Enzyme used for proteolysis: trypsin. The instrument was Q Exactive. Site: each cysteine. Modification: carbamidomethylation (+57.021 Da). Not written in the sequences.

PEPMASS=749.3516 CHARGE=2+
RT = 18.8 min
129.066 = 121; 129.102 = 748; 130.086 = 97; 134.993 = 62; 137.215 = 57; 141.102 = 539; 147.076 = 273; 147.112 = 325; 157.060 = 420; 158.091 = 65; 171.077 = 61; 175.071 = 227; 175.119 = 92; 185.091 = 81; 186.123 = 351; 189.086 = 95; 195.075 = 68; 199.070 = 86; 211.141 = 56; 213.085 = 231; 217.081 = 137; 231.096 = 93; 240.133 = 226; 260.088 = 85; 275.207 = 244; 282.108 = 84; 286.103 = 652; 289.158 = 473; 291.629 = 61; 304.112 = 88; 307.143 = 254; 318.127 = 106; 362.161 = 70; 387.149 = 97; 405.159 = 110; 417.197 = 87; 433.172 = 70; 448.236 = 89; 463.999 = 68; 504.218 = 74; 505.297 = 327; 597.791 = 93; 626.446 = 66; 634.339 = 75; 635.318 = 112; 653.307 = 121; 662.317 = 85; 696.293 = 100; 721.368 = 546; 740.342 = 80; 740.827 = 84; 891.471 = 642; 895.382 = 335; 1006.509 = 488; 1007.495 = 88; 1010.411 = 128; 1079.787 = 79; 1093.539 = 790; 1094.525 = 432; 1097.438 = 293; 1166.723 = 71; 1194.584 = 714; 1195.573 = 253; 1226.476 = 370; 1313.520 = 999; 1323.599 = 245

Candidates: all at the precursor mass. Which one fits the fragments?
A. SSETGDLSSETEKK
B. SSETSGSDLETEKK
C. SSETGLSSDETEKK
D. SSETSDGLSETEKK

D - SSETSDGLSETEKK.

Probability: 99%
Assigned peaks:
y1	147.112
y2	275.207
y4	505.297
y5	634.339
y6	721.368
y8	891.471
y9	1006.509
y10	1093.539
y11	1194.584
y11²⁺	597.791
y12²⁺	662.317
b2	175.071
b3	304.112
b4	405.159
y1-H2O	129.102
y1-NH3	130.086
y12-H2O²⁺	653.307
b2-H2O	157.060
b3-H2O	286.103
b4-H2O	387.149
a2	147.076
p-H2O²⁺	740.342
p-NH3²⁺	740.827
int. TS-H2O	171.077
int. TS	189.086
int. SE-H2O	199.070
int. ET-H2O	213.085
int. SE	217.081
int. ET	231.096
int. SDG	260.088
int. SET	318.127